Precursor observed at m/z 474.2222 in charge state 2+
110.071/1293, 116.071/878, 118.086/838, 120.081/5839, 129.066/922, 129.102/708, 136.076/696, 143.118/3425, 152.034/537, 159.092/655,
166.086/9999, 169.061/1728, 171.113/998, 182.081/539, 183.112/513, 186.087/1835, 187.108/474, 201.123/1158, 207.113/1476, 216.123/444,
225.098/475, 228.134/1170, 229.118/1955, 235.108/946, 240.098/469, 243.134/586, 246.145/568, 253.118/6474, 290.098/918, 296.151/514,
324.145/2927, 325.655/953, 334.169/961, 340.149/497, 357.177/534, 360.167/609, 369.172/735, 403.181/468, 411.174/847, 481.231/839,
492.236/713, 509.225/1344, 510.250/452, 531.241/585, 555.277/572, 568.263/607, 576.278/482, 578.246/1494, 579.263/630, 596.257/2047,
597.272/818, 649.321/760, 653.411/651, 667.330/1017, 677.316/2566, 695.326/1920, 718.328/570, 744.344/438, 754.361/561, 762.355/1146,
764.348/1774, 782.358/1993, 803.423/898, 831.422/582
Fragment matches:
166.086  y1 +F
253.118  y2 +S
576.278  y5 +HSV
762.355  y6 +W
186.087  b2 +GQ
509.225  b4 +WH
596.257  b5 +S
695.326  b6 +V
782.358  b7 +S
235.108  y2-H2O
744.344  y6-H2O
169.061  b2-NH3
578.246  b5-H2O
677.316  b6-H2O
764.348  b7-H2O
481.231  a4
568.263  a5
667.330  a6
754.361  a7
187.108  int(SV)
225.098  int(HS)
296.151  int(WH-CO)
324.145  int(WH)
411.174  int(WHS)
110.071  Imm-H
120.081  Imm-F
159.092  Imm-W
First choice: GQWHSVSF
Estimated confidence: 0.99
Alternatives: -
Error: +0.1 ppm | Explained intensity: 63% | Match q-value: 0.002 | Neutral mass: 946.430 Da | Order taken from the database: G1-Q2

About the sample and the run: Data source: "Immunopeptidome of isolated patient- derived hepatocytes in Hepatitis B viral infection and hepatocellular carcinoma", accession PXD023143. The sample originates from Homo sapiens. No protease step here; the peptides were measured undigested. Data were collected with HCD fragmentation on Orbitrap Fusion Lumos.